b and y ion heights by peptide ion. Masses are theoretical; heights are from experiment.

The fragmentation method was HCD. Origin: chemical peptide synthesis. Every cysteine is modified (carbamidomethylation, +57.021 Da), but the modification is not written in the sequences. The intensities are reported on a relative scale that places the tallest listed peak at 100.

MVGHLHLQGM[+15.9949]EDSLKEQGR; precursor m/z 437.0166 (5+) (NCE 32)
175.12	44	y1
231.12	10	b2
232.14	19	y2
273.16	2	y7+++
306.17	4	b8+++
309.17	39	y5++
325.17	6	b9+++
338.17	7	b6++
360.20	43	y3
365.71	15	y6++
394.72	3	b7++
409.23	46	y7++
425.20	3	b4
458.74	12	b8++
466.74	21	y8++
487.26	44	b9++
489.24	100	y4
538.28	7	b5
560.77	7	b10++
617.34	63	y5
633.29	2	y11++
650.99	2	y17+++
675.34	13	b6
730.42	9	y6
788.42	4	b7
817.45	5	y7
932.48	2	y8

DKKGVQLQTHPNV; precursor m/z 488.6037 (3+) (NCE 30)
118.09	9	y1
232.13	14	y2
244.13	9	b2
264.66	3	b5++
328.69	6	b6++
329.18	100	y3
348.18	3	y6++
372.22	5	b3
385.23	9	b7++
404.72	5	y7++
429.25	4	b4
449.26	6	b8++
466.24	8	y4
468.75	2	y8++
499.79	2	b9++
528.31	8	b5
567.29	28	y5
568.31	59	b10++
610.84	18	y11++
616.84	6	b11++
656.37	13	b6
673.86	12	b12++
695.35	29	y6
769.46	6	b7
808.43	24	y7
897.52	2	b8
936.49	1	y8
998.56	3	b9
1135.62	1	b10

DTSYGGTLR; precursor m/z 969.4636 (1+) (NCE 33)
175.12	31	y1
217.08	2	b2
288.20	6	y2
304.11	3	b3
389.25	2	y3
446.27	3	y4
503.29	4	y5
524.20	2	b5
581.22	2	b6
666.36	4	y6
682.27	6	b7
753.39	5	y7
854.44	100	y8

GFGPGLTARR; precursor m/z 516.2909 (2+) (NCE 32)
175.12	44	y1
205.10	17	b2
262.12	11	b3
308.70	3	y5++
331.22	1	y2
359.17	1	b4
385.74	56	y7++
402.26	4	y3
414.25	100	y8++
416.19	1	b5
487.78	15	y9++
503.30	11	y4
529.28	3	b6
616.39	4	y5
673.41	7	y6
770.46	8	y7
827.48	10	y8
857.46	18	b9

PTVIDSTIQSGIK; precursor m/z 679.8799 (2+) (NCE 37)
147.11	25	y1
199.11	100	b2
260.20	6	y2
298.18	50	b3
317.22	20	y3
404.25	61	y4
411.26	4	b4
526.29	6	b5
532.31	43	y5
613.32	2	b6
645.39	20	y6
714.37	33	b7
746.44	15	y7
833.47	45	y8
948.50	77	y9
1042.54	3	b10
1061.58	57	y10
1160.65	29	y11
1261.70	17	y12

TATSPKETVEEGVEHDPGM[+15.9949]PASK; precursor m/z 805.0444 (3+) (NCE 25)
147.11	5	y1
173.09	4	b2
234.14	4	y2
402.23	18	y4
478.22	18	y9++
542.74	9	y10++
615.80	5	b12++
620.78	14	y12++
685.31	16	y13++
703.34	52	y7
729.85	3	b14++
818.37	14	y8
855.89	100	b16++
955.43	12	y9
1006.45	36	b19++
1026.98	17	y19++
1084.47	5	y10
1090.49	9	b21++
1134.01	4	b22++
1173.56	4	b11
1458.70	5	b14

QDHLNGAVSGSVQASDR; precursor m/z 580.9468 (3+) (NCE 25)
175.12	6	y1
244.09	1	b2
288.64	7	y5++
290.15	2	y2
333.15	2	b6++
338.17	10	y6++
368.67	13	b7++
377.18	23	y3
381.69	3	y7++
410.20	5	y8++
418.21	14	b8++
448.22	45	y4
453.72	16	y9++
461.72	9	b9++
490.23	4	b10++
494.24	3	b4
503.25	4	y10++
533.75	9	b11++
576.27	100	y5
583.28	3	b12++
608.28	4	b5
647.31	2	b13++
665.30	5	b6
675.34	23	y6
682.83	1	b14++
736.34	59	b7
762.37	18	y7
819.40	36	y8
835.41	36	b8
906.43	50	y9
922.44	4	b9
979.46	4	b10
1005.50	4	y10
1066.49	8	b11
1165.56	2	b12

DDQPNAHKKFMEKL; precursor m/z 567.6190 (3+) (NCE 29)
132.10	19	y1
231.06	21	b2
260.20	6	y2
359.12	9	b3
530.80	4	y8++
623.34	5	y10++
667.35	3	y5
671.87	100	y11++
735.90	3	y12++
785.38	6	b13++
795.44	2	y6

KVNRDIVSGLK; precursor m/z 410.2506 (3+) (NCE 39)
147.11	100	y1
159.11	2	y3++
228.17	2	b2
249.66	1	b4++
260.20	18	y2
307.17	24	b5++
317.22	17	y3
342.21	2	b3
363.72	8	b6++
404.25	33	y4
444.27	1	y8++
456.77	1	b8++
498.31	3	b4
501.29	9	y9++
503.32	9	y5
541.82	2	b10++
550.82	14	y10++
613.34	17	b5
616.40	2	y6
726.43	6	b6
731.43	2	y7
825.49	2	b7
969.55	8	b9
1001.57	1	y9

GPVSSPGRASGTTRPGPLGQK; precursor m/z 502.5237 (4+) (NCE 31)
147.11	7	y1
155.08	25	b2
254.15	5	b3
332.19	1	y3
341.18	2	b4
527.29	14	y16+++
556.30	17	y17+++
556.31	17	y11++
559.30	1	b18+++
585.32	100	y18+++
618.34	54	y19+++
790.44	4	y16++

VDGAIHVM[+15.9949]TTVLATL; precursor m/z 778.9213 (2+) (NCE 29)
132.10	50	y1
215.10	7	b2
233.15	100	y2
304.19	8	y3
417.27	7	y4
456.25	6	b5
521.26	19	b10++
570.79	17	b11++
593.30	15	b6
627.33	13	b12++
662.85	6	b13++
692.37	19	b7
713.37	15	b14++
839.41	13	b8
940.46	8	b9
1041.50	32	b10
1140.57	54	b11
1253.66	42	b12
1324.69	33	b13